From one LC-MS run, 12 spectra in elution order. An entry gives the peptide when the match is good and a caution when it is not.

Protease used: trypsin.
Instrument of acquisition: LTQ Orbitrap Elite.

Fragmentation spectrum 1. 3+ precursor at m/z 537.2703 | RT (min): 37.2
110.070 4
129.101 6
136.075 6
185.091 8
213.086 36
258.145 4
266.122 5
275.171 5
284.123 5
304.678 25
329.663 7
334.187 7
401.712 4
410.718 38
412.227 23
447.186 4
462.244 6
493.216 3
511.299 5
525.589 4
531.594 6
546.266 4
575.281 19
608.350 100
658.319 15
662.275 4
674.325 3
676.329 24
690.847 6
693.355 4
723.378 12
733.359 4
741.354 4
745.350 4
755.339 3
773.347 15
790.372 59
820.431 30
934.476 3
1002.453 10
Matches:
1) KP(+15.99)ADFTNPDPVHQK (confidence 70%)
Neutral mass: 1608.789 Da
Marked peaks:
110.07 immonium H
129.10 y1-H2O
185.09 int(P(+15.99)A)
213.09 int(PD)
258.15 y2-NH3
266.12 int(HQ)
275.17 y2
304.68 y5^2
329.66 b6-H2O^2
334.19 int(PVH)
401.71 y7-H2O^2
410.72 y7^2
412.23 y3
447.19 int(P(+15.99)ADF)
462.24 int(PVHQ)
493.22 b9-NH3^2
511.30 y4
531.59 p-NH3^3
546.27 int(PDPVH)
575.28 b5
608.35 y5
658.32 b6-H2O
662.28 int(P(+15.99)ADFTN)
674.33 int(PDPVHQ)
676.33 b6
723.38 y6
741.35 y13^2
773.35 b7-NH3
790.37 b7
820.43 y7
934.48 y8
1002.45 b9

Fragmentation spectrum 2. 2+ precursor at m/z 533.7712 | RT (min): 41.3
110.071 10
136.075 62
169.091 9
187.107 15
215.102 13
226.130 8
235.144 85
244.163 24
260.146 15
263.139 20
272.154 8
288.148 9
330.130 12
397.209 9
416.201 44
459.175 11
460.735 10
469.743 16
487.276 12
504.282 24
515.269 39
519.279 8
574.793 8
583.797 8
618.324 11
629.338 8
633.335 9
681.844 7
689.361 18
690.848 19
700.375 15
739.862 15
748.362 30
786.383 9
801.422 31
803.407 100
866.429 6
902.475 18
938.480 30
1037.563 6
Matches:
1) YVNANPYPK isolated at M+1 (confidence 99%)
Matched intensity: 46% | Cleavages seen: 6 of 8 | Neutral mass: 1065.528 Da (M+1 peak) | Order not shown by the fragments: P6-Y7, P8-K9
Marked peaks:
136.08 immonium Y
235.14 a2
244.16 y2
263.14 b2
504.28 y4
618.32 y5
689.36 y6
786.38 y7-NH3
803.41 y7
902.48 y8

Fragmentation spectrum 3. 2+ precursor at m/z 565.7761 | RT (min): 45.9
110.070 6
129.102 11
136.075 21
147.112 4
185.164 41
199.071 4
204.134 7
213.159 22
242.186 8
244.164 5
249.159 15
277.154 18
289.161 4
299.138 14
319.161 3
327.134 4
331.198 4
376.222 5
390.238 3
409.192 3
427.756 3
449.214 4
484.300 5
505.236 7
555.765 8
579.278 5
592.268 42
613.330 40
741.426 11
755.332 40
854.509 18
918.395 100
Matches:
1) LVYYSSENR (confidence 99%)
Matched intensity: 62% | Cleavages seen: 5 of 8 | Neutral mass: 1129.538 Da | Order not shown by the fragments: L1-V2, S6-E7, N8-R9
Marked peaks:
136.08 immonium Y
185.16 a2
213.16 b2
289.16 y2
299.14 int(YY-CO)
327.13 int(YY)
376.22 b3
505.24 y4
592.27 y5
755.33 y6
918.40 y7

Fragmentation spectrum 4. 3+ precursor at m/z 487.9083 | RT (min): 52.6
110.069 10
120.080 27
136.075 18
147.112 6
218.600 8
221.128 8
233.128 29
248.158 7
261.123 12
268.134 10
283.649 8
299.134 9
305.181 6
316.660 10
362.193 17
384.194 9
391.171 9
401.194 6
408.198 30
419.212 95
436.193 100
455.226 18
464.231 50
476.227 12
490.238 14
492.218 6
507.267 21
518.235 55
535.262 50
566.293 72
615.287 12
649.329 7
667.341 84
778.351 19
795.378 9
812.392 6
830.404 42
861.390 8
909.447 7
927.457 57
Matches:
1) (+26.02)-YNQLSYTTNGFK (confidence 30%)
Neutral mass: 1460.703 Da
Marked peaks:
120.08 immonium F
136.08 immonium Y
147.11 y1
233.13 y4^2
283.65 y5^2
566.29 y5
649.33 y6-H2O
667.34 y6
778.35 b6-NH3
795.38 b6
812.39 y7-H2O
830.40 y7

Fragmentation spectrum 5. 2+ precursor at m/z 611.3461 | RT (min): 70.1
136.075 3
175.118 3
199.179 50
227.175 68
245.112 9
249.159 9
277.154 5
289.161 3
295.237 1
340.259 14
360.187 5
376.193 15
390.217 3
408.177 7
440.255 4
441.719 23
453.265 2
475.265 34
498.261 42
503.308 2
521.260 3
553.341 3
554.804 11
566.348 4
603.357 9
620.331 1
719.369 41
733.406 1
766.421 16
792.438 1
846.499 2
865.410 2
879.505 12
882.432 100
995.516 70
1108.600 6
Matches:
1) ILIYNPM(+15.99)LTK (confidence 40%)
Neutral mass: 1220.678 Da
Marked peaks:
136.08 immonium Y
199.18 a2
227.18 b2
249.16 int(IY-CO)
277.15 int(IY)
340.26 b3
360.19 y6^2
441.72 y7^2
498.26 y8^2
554.80 y9^2
719.37 y6
865.41 y7-NH3
882.43 y7
995.52 y8
1108.60 y9

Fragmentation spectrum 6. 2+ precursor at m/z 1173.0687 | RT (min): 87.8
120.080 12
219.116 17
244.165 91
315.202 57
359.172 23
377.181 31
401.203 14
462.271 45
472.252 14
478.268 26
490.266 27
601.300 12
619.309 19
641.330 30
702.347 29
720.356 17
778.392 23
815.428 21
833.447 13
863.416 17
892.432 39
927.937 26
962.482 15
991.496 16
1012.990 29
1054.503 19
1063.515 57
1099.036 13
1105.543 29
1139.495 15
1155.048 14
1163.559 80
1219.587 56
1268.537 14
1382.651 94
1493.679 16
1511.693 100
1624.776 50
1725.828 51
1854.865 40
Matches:
1) FATGIETLEYNNVNHYYAPK isolated at M+1 (confidence 99%)
Matched intensity: 97% | Cleavages seen: 18 of 19 | Protein: Uncharacterized protein (POCTA_138.1.T0090058, A0A8S1SCR8) | Neutral mass: 2344.123 Da (M+1 peak) | Order not shown by the fragments: P19-K20
Marked peaks:
120.08 immonium F
219.12 b2
244.17 y2
315.20 y3
359.17 b4-H2O
377.18 b4
401.20 int(TGIE)
462.27 a5
472.25 b5-H2O
478.27 y4
490.27 b5
601.30 b6-H2O
619.31 b6
641.33 y5
702.35 b7-H2O
720.36 b7
778.39 y6
815.43 b8-H2O
833.45 b8
863.42 y14^2
892.43 y7
927.94 y15^2
962.48 b9
991.50 y8
1012.99 y17^2
1054.50 y18-H2O^2
1063.52 y18^2
1099.04 y19^2
1105.54 y9
1163.56 p-H2O^2
1219.59 y10
1382.65 y11
1493.68 y12-H2O
1511.69 y12
1624.78 y13
1725.83 y14
1854.87 y15

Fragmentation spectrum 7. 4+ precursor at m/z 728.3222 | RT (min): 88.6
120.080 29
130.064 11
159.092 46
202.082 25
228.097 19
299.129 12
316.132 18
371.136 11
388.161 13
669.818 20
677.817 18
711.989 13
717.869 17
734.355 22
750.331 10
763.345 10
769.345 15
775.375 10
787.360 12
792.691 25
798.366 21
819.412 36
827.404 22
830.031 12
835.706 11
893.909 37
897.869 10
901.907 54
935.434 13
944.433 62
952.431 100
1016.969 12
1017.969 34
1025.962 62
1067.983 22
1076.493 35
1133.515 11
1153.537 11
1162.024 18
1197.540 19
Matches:
1) SNWEAGNTFTC(+45.99)SVLHEGLHNH(+15.99)HTEK (confidence 20%)
2) SNWEAGNTFTC(+45.99)SVLHEGLHNHH(+15.99)TEK (confidence 20%)
3) SNWEAGNTFTC(+45.99)SVLH(+15.99)EGLHNHHTEK (confidence 10%)
4) SNWEAGNTFTC(+45.99)SVLHEGLH(+15.99)NHHTEK (confidence 10%)
Same sequence; the site is what is uncertain.
Neutral mass: 2909.260 Da
Marked peaks for the leading candidate:
120.08 immonium F
159.09 immonium W
202.08 b2
316.13 int(WE)
371.14 b3-NH3
388.16 b3
677.82 y11^2
734.36 y12^2
763.35 y6-H2O
775.38 y13-NH3^2
827.40 y14^2
901.91 y15^2
952.43 y16^2
1016.97 y17-H2O^2
1025.96 y17^2
1067.98 y18-NH3^2
1076.49 y18^2
1133.52 y19^2
1162.02 y20^2
1197.54 y21^2

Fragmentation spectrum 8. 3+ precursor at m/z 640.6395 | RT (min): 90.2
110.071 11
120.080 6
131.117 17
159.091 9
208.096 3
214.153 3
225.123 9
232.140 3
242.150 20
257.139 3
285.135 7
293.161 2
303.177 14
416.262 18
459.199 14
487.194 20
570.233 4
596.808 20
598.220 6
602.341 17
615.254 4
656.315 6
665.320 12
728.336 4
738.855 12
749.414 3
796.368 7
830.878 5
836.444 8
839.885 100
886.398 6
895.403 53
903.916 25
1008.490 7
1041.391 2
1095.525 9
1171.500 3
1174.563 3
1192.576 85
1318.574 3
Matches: unidentified
Neutral mass: 1918.897 Da

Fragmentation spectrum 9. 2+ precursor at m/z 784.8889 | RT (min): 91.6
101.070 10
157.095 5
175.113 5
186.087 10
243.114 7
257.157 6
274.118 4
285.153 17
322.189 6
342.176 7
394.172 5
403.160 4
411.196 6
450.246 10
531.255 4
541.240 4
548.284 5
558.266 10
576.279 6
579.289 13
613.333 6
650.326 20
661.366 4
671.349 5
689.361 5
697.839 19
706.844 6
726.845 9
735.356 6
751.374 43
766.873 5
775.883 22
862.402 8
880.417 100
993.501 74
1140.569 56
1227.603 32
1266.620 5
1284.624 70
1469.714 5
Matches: not identified
Neutral mass: 1567.763 Da

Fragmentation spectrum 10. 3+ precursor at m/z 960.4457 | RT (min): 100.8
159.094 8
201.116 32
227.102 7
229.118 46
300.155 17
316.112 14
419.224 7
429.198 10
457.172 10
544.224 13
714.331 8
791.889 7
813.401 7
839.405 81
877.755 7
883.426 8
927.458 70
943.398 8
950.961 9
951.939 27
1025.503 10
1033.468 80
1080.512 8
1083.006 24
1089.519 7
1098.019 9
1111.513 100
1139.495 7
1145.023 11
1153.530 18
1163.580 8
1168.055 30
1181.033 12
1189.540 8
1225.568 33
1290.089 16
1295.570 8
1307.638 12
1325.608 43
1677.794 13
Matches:
1) VEAEDVGVYYC(+45.99)AHNLELPYTFGGGTK isolated at M+1 (confidence 60%)
Neutral mass: 2878.315 Da (M+1 peak)
Marked peaks:
229.12 b2
300.16 b3
316.11 int(AED)
419.22 y5
429.20 b4
544.22 b5
927.46 y9
1168.06 y21^2
1225.57 y22^2
1290.09 y23^2
1325.61 y24^2

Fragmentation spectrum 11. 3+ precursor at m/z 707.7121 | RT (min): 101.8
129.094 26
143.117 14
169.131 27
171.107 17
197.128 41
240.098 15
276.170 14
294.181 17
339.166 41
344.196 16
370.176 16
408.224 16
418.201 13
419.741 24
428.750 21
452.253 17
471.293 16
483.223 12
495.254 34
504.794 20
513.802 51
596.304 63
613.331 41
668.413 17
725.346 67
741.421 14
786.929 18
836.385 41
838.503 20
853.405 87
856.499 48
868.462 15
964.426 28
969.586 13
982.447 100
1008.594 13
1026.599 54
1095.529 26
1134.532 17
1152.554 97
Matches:
1) (+26.02)-VAFKPVSTIGLEQETSNFK (confidence 85%)
Matched intensity: 74% | Cleavages seen: 13 of 18 | Neutral mass: 2120.114 Da | Order not shown by the fragments: V1-A2, K4-V6, S7-T8, F18-K19
Marked peaks:
169.13 a2
197.13 b2
276.17 b5-H2O^2
294.18 y2
344.20 b3
408.22 y3
418.20 y7-H2O^2
419.74 b8-H2O^2
428.75 b8^2
495.25 y4
504.79 b10-H2O^2
513.80 b10^2
596.30 y5
668.41 b6
725.35 y6
836.39 y7-NH3
853.41 y7
856.50 b8
982.45 y8
1008.59 b10-H2O
1026.60 b10
1095.53 y9
1134.53 y10-H2O
1152.55 y10

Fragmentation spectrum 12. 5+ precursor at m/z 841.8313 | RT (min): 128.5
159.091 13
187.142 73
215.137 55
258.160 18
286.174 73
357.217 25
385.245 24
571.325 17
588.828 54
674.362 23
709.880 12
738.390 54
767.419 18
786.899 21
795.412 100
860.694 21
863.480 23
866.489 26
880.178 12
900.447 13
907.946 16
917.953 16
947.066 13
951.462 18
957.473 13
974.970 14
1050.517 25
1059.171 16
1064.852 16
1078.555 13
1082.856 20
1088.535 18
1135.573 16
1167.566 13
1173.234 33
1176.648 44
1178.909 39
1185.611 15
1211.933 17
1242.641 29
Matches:
1) TLAVWVGTLAGGILHHTTYTYNNMNGAGNPNVVQNIQHK isolated at M+1 (confidence 90%)
Matched intensity: 73% | Cleavages seen: 18 of 38 | Protein: Uncharacterized protein (POCTA_138.1.T0090058, A0A8S1SCR8) | Neutral mass: 4204.120 Da (M+1 peak) | Order not shown by the fragments: T1-L2, G7-L9, G11-L14, H15-Y21, G28-N29, P30-V32, Q34-K39
Marked peaks:
159.09 immonium W
187.14 a2
215.14 b2
286.17 b3
385.25 b4
571.33 b5
588.83 y10^2
674.36 y12^2
709.88 y13^2
738.39 y14^2
767.42 y6
786.90 y15-NH3^2
795.41 y15^2
866.49 y7
917.95 y17^2
951.46 y25^3
974.97 y18^2
1064.85 y29^3
1088.54 y30^3
1176.65 y10
1178.91 y33^3
1185.61 b22^2
1211.93 y34^3
1242.64 b23^2